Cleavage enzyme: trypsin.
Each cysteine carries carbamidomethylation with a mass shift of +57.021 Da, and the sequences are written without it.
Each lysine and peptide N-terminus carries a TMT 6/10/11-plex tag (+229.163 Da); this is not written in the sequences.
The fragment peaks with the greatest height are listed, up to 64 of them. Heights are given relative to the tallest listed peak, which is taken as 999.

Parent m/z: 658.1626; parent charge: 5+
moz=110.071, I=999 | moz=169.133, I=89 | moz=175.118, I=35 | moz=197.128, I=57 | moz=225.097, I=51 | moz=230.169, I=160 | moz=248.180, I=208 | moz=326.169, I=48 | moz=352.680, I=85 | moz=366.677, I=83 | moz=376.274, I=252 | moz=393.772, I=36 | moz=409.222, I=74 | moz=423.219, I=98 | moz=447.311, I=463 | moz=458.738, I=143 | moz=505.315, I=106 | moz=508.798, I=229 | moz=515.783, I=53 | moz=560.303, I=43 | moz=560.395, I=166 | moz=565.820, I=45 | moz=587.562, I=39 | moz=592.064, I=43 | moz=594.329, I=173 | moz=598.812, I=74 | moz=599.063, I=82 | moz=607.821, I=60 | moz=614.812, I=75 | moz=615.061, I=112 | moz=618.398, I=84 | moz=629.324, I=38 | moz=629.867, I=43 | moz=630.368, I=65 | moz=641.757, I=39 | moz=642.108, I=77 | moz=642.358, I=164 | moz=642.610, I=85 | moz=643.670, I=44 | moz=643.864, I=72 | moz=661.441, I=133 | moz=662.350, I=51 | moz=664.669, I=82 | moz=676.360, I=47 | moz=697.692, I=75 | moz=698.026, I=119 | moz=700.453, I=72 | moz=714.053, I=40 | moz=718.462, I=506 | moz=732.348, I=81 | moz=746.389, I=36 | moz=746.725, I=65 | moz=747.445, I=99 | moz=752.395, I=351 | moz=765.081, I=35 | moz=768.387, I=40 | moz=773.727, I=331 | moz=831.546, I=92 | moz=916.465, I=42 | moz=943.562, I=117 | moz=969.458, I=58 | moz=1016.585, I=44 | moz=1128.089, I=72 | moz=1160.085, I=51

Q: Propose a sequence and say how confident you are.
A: {"RTLTISDNGVGM(+15.99)TRDEVIDHLGTIAK": "99%"}

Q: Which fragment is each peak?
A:
  376.274 y(1) +K
  447.311 y(2) +A
  560.395 y(3) +I
  661.441 y(4) +T
  718.462 y(5) +G
  831.546 y(6) +L
  1016.585 b(7)
  508.798 b(7)²⁺
  565.820 b(8)²⁺ +N
  594.329 b(9)²⁺ +G
  643.864 b(10)²⁺ +V
  664.669 b(16)³⁺
  697.692 b(17)³⁺ +V
  1160.085 b(19)²⁺ +ID
  773.727 b(19)³⁺
  700.453 y(5)-H2O
  110.071 imm(H)
  230.169 whole tag
  698.026 b(17)³⁺ M+1